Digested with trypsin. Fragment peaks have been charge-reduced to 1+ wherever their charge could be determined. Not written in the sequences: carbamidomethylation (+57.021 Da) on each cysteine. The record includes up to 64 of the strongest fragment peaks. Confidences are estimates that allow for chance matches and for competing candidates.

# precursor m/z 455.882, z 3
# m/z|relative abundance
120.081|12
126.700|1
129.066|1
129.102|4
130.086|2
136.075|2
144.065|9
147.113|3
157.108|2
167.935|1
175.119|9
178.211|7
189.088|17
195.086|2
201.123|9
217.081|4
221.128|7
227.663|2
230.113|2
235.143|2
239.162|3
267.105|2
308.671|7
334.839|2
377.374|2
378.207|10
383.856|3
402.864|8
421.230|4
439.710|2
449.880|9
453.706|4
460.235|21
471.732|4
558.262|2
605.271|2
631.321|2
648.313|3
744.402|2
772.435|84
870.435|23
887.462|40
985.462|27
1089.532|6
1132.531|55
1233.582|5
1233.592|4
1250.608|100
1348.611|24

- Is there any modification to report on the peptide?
  Modifications to report: none.

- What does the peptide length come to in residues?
  Residue count: 11.

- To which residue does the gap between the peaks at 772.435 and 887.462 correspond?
  The peaks are 115.027 apart, matching aspartate (D) with residue mass 115.027.

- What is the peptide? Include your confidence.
  DTFDDRRPGMR
Match confidence: 0.99
Other possibilities: none

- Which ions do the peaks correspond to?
  120.08 -> imm. F | 157.11 -> y1-H2O+ | 175.12 -> y1+ | 189.09 -> a2+ | 217.08 -> b2+ | 308.67 -> y5++ | 378.21 -> y6-NH3++ | 383.86 -> y9+++ | 449.88 -> parent-H2O+++ | 453.71 -> b7++ | 460.24 -> y4+ | 772.44 -> y6+ | 870.44 -> y7-NH3+ | 887.46 -> y7+ | 1132.53 -> y9-NH3+ | 1233.58 -> y10-NH3+ | 1250.61 -> y10+